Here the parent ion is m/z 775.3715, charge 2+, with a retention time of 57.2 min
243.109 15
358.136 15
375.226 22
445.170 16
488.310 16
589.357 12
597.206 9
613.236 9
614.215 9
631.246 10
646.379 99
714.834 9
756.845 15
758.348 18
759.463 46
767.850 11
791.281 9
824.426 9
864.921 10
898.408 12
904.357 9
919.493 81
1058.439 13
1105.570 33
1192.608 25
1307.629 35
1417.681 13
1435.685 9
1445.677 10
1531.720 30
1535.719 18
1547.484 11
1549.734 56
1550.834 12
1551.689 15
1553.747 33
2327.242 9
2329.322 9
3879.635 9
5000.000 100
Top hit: NQDSWC(+57.02)IGTIVEK
How sure: almost certain, 99%
Also possible: -
Mods: carbamidomethylation on C6
Formula: C66H104N18O23S
Calculated monoisotopic mass: 1548.7242 Da
Precursor mass error: +2.7 ppm
Backbone bonds with an ion: 10 of 12
Fragment annotation:
243.109 15 b2
358.136 15 b3
375.226 22 y3
445.170 16 b4
488.310 16 y4
589.357 12 y5
597.206 9 ?
613.236 9 b5-H2O
614.215 9 b5-NH3
631.246 10 b5
646.379 99 y6
714.834 9 ?
756.845 15 ?
758.348 18 ?
759.463 46 y7
767.850 11 ?
791.281 9 b6
824.426 9 ?
864.921 10 ?
898.408 12 ?
904.357 9 b7
919.493 81 y8
1058.439 13 ?
1105.570 33 y9
1192.608 25 y10
1307.629 35 y11
1417.681 13 y12-H2O
1435.685 9 y12
1445.677 10 ?
1531.720 30 ?
1535.719 18 ?
1547.484 11 ?
1549.734 56 precursor
1550.834 12 ?
1551.689 15 ?
1553.747 33 ?
2327.242 9 ?
2329.322 9 ?
3879.635 9 ?
5000.000 100 ?

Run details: Source species: Adineta vaga. Conditions of this sample: material: whole animal soluble protein extract. Protease used: trypsin. Instrument used: timsTOF Pro.